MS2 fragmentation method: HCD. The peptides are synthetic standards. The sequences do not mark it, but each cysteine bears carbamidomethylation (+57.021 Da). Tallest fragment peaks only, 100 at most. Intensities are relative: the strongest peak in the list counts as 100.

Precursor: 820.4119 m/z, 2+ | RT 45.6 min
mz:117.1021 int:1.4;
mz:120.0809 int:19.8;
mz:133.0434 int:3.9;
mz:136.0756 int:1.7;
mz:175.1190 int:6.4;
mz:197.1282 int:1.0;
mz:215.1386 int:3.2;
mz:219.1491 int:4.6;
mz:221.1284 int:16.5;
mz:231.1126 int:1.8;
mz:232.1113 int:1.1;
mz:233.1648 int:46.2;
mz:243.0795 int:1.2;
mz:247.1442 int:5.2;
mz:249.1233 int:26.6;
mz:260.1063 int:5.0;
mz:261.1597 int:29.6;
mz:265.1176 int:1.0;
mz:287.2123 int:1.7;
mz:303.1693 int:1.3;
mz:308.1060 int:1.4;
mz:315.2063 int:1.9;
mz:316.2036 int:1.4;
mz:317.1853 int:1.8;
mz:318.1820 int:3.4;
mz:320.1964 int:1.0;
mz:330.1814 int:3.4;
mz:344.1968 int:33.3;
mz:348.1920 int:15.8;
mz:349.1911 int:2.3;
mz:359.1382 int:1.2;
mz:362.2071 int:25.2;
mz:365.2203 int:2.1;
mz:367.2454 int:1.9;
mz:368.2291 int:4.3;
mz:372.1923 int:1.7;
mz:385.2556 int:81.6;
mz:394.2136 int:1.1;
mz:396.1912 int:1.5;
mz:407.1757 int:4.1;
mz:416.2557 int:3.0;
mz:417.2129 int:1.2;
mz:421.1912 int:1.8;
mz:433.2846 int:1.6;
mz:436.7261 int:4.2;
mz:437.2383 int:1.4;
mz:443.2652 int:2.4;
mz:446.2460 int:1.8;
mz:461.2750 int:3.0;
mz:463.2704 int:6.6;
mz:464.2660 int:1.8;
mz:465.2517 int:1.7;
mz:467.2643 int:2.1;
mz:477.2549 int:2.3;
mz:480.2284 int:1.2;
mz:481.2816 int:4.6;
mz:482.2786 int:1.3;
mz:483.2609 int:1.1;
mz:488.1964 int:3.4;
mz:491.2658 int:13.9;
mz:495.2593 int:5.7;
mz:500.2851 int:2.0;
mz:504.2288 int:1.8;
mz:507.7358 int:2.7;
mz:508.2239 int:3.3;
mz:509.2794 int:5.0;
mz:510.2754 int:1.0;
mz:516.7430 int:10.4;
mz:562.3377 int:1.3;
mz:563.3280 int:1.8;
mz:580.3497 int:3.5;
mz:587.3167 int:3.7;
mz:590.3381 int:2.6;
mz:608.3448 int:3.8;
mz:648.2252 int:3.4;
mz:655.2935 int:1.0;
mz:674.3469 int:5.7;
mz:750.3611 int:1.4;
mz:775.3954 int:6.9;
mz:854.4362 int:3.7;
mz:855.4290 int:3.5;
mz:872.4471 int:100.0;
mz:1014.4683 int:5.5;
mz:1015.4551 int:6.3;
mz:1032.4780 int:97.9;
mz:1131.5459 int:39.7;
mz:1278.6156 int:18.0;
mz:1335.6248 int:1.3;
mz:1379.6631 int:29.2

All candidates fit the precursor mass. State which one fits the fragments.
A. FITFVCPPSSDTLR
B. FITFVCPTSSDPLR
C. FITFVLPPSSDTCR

Final answer: B, FITFVCPTSSDPLR. b and y ion matches: 13 for A, 17 for B and 10 for C.

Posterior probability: 0.99
Peaks accounted for:
- 120.08: immonium F
- 133.04: immonium C(cam)
- 175.12: y1
- 197.13: internal-IT-H2O
- 215.14: internal-IT
- 219.15: internal-FV-CO
- 221.13: internal-TF-CO
- 231.11: internal-TF-H2O
- 232.11: internal-VC-CO
- 233.16: a2
- 247.14: internal-FV
- 249.12: internal-TF
- 260.11: internal-VC
- 261.16: b2
- 330.18: internal-TFV-H2O
- 344.20: b3-H2O
- 348.19: internal-TFV
- 359.14: internal-CPT
- 362.21: b3
- 367.25: y3-H2O
- 368.23: y3-NH3
- 385.26: y3
- 407.18: internal-FVC
- 436.73: y8(2+)
- 461.28: internal-ITFV
- 481.28: a4
- 483.26: y4-NH3
- 488.20: internal-PTSSD
- 491.27: b4-H2O
- 500.29: y4
- 504.23: internal-FVCP
- 507.74: y9-H2O(2+)
- 508.22: internal-TFVC
- 509.28: b4
- 516.74: y9(2+)
- 580.35: a5
- 587.32: y5
- 590.34: b5-H2O
- 608.34: b5
- 674.35: y6
- 750.36: b6-H2O
- 775.40: y7
- 854.44: y8-H2O
- 855.43: y8-NH3
- 872.45: y8
- 1014.47: y9-H2O
- 1015.46: y9-NH3
- 1032.48: y9
- 1131.55: y10
- 1278.62: y11
- 1379.66: y12